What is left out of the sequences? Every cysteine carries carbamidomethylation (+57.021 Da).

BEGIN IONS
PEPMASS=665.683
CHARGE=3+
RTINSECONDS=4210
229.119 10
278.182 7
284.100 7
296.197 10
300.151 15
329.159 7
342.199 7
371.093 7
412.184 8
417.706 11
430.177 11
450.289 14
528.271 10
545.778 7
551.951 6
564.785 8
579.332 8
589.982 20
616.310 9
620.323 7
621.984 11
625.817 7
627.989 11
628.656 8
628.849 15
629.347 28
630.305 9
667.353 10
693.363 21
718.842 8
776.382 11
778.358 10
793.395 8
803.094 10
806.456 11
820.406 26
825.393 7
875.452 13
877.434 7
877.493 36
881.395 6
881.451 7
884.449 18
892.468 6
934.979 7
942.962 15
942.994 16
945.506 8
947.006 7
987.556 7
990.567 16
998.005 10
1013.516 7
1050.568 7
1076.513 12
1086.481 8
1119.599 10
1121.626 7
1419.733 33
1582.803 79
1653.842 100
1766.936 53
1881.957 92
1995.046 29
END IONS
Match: LDLAYYHELALNEFRK - high, 99%
Chemical formula: C93H139N23O26 | Theoretical neutral mass: 1994.0262 Da | Explained intensity: 57% | Bonds covered: 13 of 15 | Protein match: Malate synthase (Fjoh_1738, A5FJ45) | Protein's organism: Flavobacterium johnsoniae | Neutral mass: 1994.027 Da
Peak assignments: b(2) 229.119 | b(3) 342.199 | YHE internal 430.177 | y(3) 450.289 | y(13)(3+) 551.951 | y(4) 579.332 | y(10)-NH3(2+) 620.323 | y(15)(3+) 627.989 | y(10)(2+) 628.849 | y(5) 693.363 | y(6) 806.456 | y(14)-NH3(2+) 875.452 | y(7) 877.493 | y(8) 990.567 | y(9) 1119.599 | y(11) 1419.733 | y(12) 1582.803 | y(13) 1653.842 | y(14) 1766.936 | y(15) 1881.957 | prec 1995.046

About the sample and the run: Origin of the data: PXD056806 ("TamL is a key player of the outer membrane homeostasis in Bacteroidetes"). Sample organism: Flavobacterium johnsoniae. Sample conditions: medium: CYE medium. Proteins were subjected to digestion with trypsin. Spectra from timsTOF Pro.